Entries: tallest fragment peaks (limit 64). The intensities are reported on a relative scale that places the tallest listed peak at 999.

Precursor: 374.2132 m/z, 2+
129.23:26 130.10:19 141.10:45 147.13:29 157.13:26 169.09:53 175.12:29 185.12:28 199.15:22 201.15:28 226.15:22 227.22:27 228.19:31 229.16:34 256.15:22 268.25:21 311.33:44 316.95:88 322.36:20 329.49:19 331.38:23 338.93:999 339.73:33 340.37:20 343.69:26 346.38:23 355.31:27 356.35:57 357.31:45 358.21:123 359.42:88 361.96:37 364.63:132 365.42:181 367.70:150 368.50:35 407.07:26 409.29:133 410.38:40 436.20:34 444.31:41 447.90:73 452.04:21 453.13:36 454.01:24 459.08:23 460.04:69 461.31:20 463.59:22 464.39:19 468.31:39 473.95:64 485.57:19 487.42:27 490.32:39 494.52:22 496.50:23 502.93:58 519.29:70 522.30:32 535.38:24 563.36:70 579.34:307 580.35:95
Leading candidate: APGLSFR
Probability correct: 75%
Interpreted peaks:
175.12  y(1)
409.29  y(3)
522.30  y(4)
579.34  y(5)
338.93  y(6)++
169.09  b(2)
226.15  b(3)
141.10  a(2)
365.42  precursor-H2O++
410.38  y(3) isotope
580.35  y(5) isotope

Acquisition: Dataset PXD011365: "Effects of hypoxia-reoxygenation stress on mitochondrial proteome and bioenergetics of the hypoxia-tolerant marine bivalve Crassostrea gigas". The sample was obtained from Magallana gigas. Conditions of this sample: material: gill mitochondria; extract: phosphoprotein-enriched mitochondrial proteins. The protein sample was treated with trypsin for digestion. These are CID spectra. The fragment scans are low resolution (about ±0.5 m/z).